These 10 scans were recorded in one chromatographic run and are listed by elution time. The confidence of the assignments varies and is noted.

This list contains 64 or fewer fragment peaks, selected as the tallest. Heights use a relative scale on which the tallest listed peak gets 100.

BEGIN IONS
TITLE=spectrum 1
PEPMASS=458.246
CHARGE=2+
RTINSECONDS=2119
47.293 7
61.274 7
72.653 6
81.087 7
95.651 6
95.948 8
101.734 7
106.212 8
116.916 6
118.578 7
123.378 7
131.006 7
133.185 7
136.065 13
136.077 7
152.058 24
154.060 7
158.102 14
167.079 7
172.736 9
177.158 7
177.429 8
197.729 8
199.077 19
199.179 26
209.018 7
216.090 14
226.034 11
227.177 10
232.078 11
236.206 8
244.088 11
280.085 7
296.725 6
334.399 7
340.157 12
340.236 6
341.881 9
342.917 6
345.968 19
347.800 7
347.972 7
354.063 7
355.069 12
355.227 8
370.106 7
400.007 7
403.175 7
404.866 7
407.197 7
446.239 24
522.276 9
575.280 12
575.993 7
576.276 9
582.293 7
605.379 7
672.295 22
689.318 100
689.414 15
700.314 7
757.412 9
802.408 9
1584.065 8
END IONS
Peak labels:
689.318: y6
199.179: a2
446.239: y4
672.295: y6-NH3
575.280: y5
227.177: b2
802.408: y7
Putative IDs:
1) LLNEAEAR, highly likely
Formula: C38H66N12O14; Monoisotopic mass: 914.4821 Da

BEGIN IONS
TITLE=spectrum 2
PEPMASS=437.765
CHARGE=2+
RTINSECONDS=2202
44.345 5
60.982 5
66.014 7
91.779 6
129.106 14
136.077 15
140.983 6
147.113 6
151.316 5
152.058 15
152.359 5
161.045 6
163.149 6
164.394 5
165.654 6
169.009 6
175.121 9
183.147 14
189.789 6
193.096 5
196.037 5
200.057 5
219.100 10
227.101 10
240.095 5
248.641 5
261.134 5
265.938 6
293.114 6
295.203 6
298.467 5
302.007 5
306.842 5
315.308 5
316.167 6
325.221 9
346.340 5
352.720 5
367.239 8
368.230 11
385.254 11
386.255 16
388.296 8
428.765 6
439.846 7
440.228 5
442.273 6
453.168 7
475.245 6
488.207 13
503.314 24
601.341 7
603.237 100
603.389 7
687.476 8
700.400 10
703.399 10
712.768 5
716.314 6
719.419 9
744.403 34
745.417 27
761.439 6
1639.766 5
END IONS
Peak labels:
744.403: y6-NH3
136.077: imm. Y
385.254: y3
368.230: y3-NH3
175.121: y1
428.765: precursor-H2O++
761.439: y6
316.167: b3-H2O
352.720: y5++
Putative IDs:
1) IGYRPIR, less likely
2) TKRSQVR, less likely
The fragments do not clearly separate these candidates.

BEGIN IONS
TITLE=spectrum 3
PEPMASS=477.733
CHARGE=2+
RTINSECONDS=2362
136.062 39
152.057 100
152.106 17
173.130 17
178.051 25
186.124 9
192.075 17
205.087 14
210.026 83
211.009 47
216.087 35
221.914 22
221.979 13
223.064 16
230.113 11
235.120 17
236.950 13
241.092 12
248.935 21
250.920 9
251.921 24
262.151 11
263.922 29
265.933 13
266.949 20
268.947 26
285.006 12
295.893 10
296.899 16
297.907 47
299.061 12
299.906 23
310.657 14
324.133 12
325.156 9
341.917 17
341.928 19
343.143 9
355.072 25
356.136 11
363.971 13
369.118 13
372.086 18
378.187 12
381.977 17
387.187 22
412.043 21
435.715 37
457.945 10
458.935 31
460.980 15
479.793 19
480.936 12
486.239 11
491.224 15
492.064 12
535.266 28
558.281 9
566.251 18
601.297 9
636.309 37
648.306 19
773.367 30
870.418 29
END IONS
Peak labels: no ion series assigned
Putative IDs: unknown

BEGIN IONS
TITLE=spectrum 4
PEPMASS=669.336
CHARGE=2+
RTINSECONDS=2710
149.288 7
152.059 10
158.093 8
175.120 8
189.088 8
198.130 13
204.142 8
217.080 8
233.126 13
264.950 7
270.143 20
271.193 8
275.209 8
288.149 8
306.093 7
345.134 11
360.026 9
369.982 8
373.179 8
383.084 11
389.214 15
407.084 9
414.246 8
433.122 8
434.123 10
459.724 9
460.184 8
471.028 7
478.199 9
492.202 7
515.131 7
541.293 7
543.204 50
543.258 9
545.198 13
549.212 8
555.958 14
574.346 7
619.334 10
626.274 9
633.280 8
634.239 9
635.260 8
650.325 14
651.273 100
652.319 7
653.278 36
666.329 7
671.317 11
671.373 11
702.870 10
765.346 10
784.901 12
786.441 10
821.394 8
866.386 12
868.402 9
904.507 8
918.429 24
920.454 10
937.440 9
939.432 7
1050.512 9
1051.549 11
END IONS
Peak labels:
270.143: b3-H2O
389.214: y4
650.325: y6
866.386: y8
765.346: y7
1050.512: y10
937.440: y9
189.088: b2
Putative IDs:
1) STVLATDNFNGAK, highly likely
Formula: C57H92N16O21; Monoisotopic mass: 1336.6623 Da

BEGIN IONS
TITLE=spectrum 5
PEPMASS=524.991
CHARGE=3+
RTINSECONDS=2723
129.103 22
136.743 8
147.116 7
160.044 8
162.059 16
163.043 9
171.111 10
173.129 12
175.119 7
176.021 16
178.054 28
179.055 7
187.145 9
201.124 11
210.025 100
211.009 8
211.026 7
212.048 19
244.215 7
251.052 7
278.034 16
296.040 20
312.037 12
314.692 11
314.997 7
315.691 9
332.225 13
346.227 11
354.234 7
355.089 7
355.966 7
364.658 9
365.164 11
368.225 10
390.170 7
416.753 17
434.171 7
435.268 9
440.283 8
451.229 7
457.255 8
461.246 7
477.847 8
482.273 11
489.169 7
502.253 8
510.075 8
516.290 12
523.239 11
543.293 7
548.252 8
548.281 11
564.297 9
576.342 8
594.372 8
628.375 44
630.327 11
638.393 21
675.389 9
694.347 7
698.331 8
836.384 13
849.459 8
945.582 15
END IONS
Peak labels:
628.375: y7
638.393: b6
416.753: b8++
945.582: b9
332.225: y3
314.692: y7++
171.111: b2
368.225: b7++
Putative IDs:
1) GLLRPTPPLPAGAGKK, more likely than not

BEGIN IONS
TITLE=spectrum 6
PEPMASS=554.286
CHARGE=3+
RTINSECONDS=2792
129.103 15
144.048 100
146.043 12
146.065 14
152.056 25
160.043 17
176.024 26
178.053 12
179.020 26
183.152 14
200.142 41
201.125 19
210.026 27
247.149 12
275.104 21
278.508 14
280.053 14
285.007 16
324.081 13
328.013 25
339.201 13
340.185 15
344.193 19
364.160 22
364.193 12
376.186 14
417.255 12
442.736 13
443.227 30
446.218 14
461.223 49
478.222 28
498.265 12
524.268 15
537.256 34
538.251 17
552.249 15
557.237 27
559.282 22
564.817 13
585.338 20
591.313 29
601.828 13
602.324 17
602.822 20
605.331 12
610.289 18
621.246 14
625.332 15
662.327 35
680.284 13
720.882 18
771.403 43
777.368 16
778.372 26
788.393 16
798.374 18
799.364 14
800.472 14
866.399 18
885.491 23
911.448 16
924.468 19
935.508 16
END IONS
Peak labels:
200.142: b2
591.313: y5
478.222: y4
585.338: b6
777.368: y7
Putative IDs:
1) AKTGNLEAVDALDTSR, about even

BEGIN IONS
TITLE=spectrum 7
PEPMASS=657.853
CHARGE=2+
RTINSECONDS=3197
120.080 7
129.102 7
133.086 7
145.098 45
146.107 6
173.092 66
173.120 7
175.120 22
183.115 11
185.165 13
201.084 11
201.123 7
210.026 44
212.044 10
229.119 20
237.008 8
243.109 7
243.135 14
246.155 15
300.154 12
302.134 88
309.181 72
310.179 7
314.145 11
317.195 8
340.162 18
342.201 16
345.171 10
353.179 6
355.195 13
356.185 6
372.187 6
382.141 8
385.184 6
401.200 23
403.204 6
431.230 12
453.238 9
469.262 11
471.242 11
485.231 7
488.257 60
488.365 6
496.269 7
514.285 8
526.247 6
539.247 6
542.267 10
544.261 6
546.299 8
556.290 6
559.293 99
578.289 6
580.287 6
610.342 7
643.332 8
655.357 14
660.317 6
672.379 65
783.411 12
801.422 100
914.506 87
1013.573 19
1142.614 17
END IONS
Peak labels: no ion series assigned
Putative IDs: none found

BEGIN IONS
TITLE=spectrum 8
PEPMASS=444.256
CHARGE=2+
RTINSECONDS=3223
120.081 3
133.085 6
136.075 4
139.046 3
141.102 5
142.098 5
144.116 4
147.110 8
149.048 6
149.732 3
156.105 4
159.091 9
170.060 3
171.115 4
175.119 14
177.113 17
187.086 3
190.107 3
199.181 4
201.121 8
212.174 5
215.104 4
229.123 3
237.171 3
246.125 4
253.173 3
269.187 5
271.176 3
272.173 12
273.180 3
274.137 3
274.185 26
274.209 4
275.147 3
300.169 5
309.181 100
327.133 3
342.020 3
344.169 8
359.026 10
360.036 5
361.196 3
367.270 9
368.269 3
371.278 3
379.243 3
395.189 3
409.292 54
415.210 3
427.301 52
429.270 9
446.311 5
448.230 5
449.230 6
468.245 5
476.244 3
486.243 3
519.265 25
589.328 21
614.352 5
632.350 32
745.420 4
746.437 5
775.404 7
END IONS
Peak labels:
632.350: y5
519.265: y4
175.119: y1
159.091: imm. W
344.169: y2-NH3
448.230: y3
361.196: y2
Putative IDs:
1) AAILASWR, highly likely
Formula: C41H66N12O10; Monoisotopic mass: 886.5025 Da

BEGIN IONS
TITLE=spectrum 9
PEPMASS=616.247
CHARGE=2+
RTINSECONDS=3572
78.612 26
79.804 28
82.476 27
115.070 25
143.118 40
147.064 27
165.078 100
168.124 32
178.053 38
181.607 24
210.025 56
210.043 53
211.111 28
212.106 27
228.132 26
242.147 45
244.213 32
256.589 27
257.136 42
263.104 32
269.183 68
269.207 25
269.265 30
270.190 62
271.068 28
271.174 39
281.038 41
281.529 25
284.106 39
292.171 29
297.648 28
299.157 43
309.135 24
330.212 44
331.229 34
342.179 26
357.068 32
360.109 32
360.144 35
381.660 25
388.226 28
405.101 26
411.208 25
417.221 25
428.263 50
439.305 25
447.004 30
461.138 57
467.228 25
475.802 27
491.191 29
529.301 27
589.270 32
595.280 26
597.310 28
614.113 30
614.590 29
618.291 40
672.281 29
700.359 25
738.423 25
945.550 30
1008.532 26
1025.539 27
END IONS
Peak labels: no ion series assigned
Putative IDs: none found

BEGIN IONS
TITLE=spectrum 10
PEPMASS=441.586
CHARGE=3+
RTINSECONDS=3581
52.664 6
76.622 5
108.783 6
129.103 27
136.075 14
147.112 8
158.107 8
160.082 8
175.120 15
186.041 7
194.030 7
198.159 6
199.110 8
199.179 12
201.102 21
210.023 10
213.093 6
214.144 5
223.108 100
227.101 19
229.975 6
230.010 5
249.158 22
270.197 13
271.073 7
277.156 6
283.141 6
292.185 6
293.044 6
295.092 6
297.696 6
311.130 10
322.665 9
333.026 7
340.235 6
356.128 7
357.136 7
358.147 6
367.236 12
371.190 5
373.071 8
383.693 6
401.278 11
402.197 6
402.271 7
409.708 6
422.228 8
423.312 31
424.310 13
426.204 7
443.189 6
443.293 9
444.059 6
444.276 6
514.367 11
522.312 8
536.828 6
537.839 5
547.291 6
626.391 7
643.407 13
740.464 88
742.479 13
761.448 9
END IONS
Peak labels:
223.108: a2
740.464: y6
175.120: y1
136.075: imm. Y
643.407: y5
514.367: y4
626.391: y5-NH3
536.828: y9++
283.141: b5-H2O++
Putative IDs:
1) SYGFKPELLLR, highly likely
Formula: C63H99N15O16; Monoisotopic mass: 1321.7394 Da

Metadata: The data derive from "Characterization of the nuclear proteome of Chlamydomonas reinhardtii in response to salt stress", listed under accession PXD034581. The sample comes from Chlamydomonas reinhardtii. Conditions of this sample: strain: CC-503 cw92 mt+; material: cells; extract: nuclear proteins; medium: TAP medium; time: 24 h. For digestion, trypsin was used. Instrument: maXis.